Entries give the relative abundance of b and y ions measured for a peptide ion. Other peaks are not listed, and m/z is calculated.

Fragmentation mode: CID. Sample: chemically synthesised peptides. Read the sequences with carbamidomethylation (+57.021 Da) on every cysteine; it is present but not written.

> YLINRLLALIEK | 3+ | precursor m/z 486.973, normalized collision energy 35
147.11 1 y1+
195.12 1 y3++
251.67 1 y4++
276.16 1 y2+
277.15 8 b2+
287.18 1 y5++
330.70 1 b5++
343.73 1 y6++
387.24 2 b6++
389.24 1 y3+
390.24 1 b3+
400.27 1 y7++
443.78 3 b7++
478.32 1 y8++
479.30 1 b8++
502.32 1 y4+
504.28 1 b4+
535.34 6 y9++
535.84 4 b9++
573.36 6 y5+
591.88 100 y10++
592.38 100 b10++
648.42 10 y11++
656.90 1 b11++
660.38 1 b5+
686.44 2 y6+
773.47 2 b6+
799.53 1 y7+
886.55 1 b7+
957.59 1 b8+
1070.67 1 b9+
1183.76 1 b10+

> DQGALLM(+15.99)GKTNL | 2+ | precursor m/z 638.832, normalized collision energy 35
244.09 14 b2+
246.14 8 y2+
301.11 14 b3+
340.18 1 y6++
347.19 9 y3+
372.15 18 b4+
396.72 1 y7++
453.26 2 y8++
465.74 2 b9++
475.29 5 y4+
485.24 24 b5+
488.78 1 y9++
516.26 12 b10++
517.29 6 y10++
532.31 48 y5+
573.28 100 b11++
581.32 26 y11++
598.32 46 b6+
679.34 48 y6+
745.35 30 b7+
792.43 64 y7+
802.38 5 b8+
905.51 41 y8+
930.47 29 b9+
976.55 7 y9+
1031.52 28 b10+
1033.57 37 y10+
1145.56 2 b11+

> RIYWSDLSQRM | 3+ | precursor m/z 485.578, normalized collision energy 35
150.06 4 y1+
217.13 1 b3++
217.61 1 y3++
261.13 8 y4++
270.19 2 b2+
306.16 6 y2+
310.17 7 b4++
317.67 16 y5++
353.69 8 b5++
375.18 7 y6++
411.20 9 b6++
418.70 4 y7++
433.26 6 b3+
434.22 28 y3+
467.74 100 b7++
511.26 18 b8++
511.74 11 y8++
521.25 68 y4+
575.29 33 b9++
593.27 1 y9++
619.34 8 b4+
634.33 9 y5+
653.34 26 b10++
706.37 10 b5+
749.36 4 y6+
821.39 35 b6+
836.39 1 y7+
934.48 4 b7+
1021.51 1 b8+
1022.47 1 y8+

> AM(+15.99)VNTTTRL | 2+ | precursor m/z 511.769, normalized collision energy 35
219.08 46 b2+
288.20 14 y2+
296.18 1 y5++
318.15 28 b3+
353.20 2 y6++
389.25 30 y3+
402.73 6 y7++
432.19 27 b4+
446.22 55 b8++
476.25 16 y8++
490.30 49 y4+
533.24 9 b5+
591.35 52 y5+
634.29 4 b6+
705.39 67 y6+
735.33 3 b7+
804.46 100 y7+
891.44 2 b8+
951.49 1 y8+

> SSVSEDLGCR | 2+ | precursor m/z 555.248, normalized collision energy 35
175.07 9 b2+
175.12 9 y1+
274.14 9 b3+
335.15 16 y2+
361.17 9 b4+
375.17 1 y6++
392.17 63 y3+
418.68 3 y7++
468.22 61 y8++
490.21 7 b5+
505.26 23 y4+
511.73 5 y9++
605.24 10 b6+
620.28 44 y5+
718.33 15 b7+
749.32 35 y6+
775.35 18 b8+
836.36 100 y7+
935.38 21 b9+
935.43 21 y8+
1022.46 1 y9+

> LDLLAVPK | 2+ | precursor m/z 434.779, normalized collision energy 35
147.11 1 y1+
229.12 43 b2+
244.17 28 y2+
320.72 5 y6++
342.20 22 b3+
343.23 20 y3+
378.24 1 y7++
414.27 44 y4+
455.29 9 b4+
526.32 11 b5+
527.36 37 y5+
625.39 19 b6+
640.44 100 y6+
722.44 1 b7+
755.47 16 y7+

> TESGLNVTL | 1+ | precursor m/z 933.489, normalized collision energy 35
318.13 1 b3+
332.22 1 y3+
375.15 1 b4+
446.26 5 y4+
488.24 5 b5+
559.34 2 y5+
602.28 10 b6+
616.37 3 y6+
701.35 100 b7+
703.40 23 y7+
802.39 47 b8+
832.44 1 y8+

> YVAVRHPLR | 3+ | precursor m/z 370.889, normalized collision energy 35
175.12 2 y1+
193.13 4 y3++
261.66 1 y4++
263.14 7 b2+
288.20 1 y2+
295.18 1 b5++
334.18 1 b3+
339.71 1 y5++
363.71 2 b6++
385.26 3 y3+
389.25 4 y6++
412.23 1 b7++
424.76 100 y7++
433.24 1 b4+
468.77 1 b8++
474.30 17 y8++
522.31 1 y4+
589.35 1 b5+
678.42 1 y5+
726.40 1 b6+
777.48 1 y6+
848.52 1 y7+

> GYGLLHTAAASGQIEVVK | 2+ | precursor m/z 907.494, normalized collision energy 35
278.11 3 b3+
345.25 6 y3+
391.20 5 b4+
442.73 1 b9++
465.77 1 y9++
474.29 9 y4+
478.25 1 b10++
501.28 1 y10++
504.28 6 b5+
521.77 1 b11++
536.80 1 y11++
550.28 1 b12++
587.33 7 y12++
587.38 7 y5+
614.31 5 b13++
641.34 41 b6+
655.86 26 y13++
670.85 4 b14++
712.40 13 y14++
715.43 3 y6+
735.37 14 b15++
742.39 35 b7+
768.94 6 y15++
772.46 24 y7+
784.91 15 b16++
797.45 15 y16++
813.43 34 b8+
834.44 7 b17++
859.49 43 y8+
878.98 2 y17++
884.46 38 b9+
930.53 47 y9+
955.50 37 b10+
1001.56 67 y10+
1042.53 20 b11+
1072.60 83 y11+
1099.55 3 b12+
1173.65 100 y12+
1227.61 14 b13+
1310.71 75 y13+
1340.70 15 b14+
1423.79 14 y14+
1469.74 16 b15+
1536.87 1 y15+
1568.81 20 b16+
1593.90 1 y16+
1667.88 11 b17+

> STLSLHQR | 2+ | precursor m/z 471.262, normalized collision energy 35
175.12 6 y1+
189.09 9 b2+
277.16 5 y4++
302.17 3 b3+
303.18 32 y2+
320.68 17 y5++
377.22 99 y6++
384.21 1 b7++
389.20 6 b4+
427.75 19 y7++
440.24 66 y3+
502.29 2 b5+
553.32 35 y4+
639.35 19 b6+
640.35 100 y5+
753.44 37 y6+
767.40 8 b7+
854.48 1 y7+

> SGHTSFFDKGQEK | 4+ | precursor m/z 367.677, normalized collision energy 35
145.06 1 b2+
147.11 1 y1+
192.09 1 b4++
197.11 1 y5+++
231.12 1 y4++
235.46 4 y6+++
235.60 4 b5++
276.16 1 y2+
282.12 2 b3+
284.48 20 y7+++
295.17 38 y5++
309.14 8 b6++
333.50 11 y8+++
336.49 2 b9+++
352.68 50 y6++
355.50 2 b10+++
362.51 8 y9+++
382.67 2 b7++
383.17 2 b4+
396.20 3 y10+++
398.18 1 b11+++
404.21 1 y3+
426.22 100 y7++
440.19 2 b8++
441.20 5 b12+++
441.88 4 y11+++
460.89 33 y12+++
461.24 33 y4+
470.20 2 b5+
499.75 21 y8++
532.74 1 b10++
543.27 2 y9++
589.33 2 y5+
593.79 1 y10++
596.77 1 b11++
617.27 3 b6+
662.32 1 y11++
704.36 1 y6+
764.34 1 b7+
879.36 1 b8+